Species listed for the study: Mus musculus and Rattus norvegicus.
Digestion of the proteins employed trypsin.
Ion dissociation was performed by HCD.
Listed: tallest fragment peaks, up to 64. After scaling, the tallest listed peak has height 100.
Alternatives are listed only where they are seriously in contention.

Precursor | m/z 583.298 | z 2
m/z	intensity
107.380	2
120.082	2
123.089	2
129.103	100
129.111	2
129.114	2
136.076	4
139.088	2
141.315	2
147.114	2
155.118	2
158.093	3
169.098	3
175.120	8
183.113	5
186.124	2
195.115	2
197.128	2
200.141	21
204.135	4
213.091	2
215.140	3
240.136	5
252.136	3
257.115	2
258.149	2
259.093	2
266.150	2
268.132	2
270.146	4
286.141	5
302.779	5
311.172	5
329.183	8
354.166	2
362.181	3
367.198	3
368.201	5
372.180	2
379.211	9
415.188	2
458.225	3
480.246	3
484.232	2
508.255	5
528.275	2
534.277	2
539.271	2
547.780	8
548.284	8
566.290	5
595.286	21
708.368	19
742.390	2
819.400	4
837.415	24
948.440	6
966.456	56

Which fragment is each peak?
175.120 -> y1 +R | 379.211 -> y3 +GF | 508.255 -> y4 +E | 595.286 -> y5 +S | 708.368 -> y6 +L | 837.415 -> y7 +E | 966.456 -> y8 +E | 547.780 -> y9^2 +K | 200.141 -> b2 +AK | 329.183 -> b3 +E | 458.225 -> b4 +E | 158.093 -> y1-17 | 362.181 -> y3-17 | 819.400 -> y7-18 | 948.440 -> y8-18 | 539.271 -> y9-17^2 | 183.113 -> b2-17 | 311.172 -> b3-18 | 259.093 -> int(EE) | 354.166 -> int(EEL-18) | 372.180 -> int(EEL) | 120.082 -> imm. F | 129.114 -> imm. R | 548.284 -> y9^2 M+1

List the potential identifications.
AKEELSEGFR (99%)

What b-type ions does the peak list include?
b2, b3 and b4.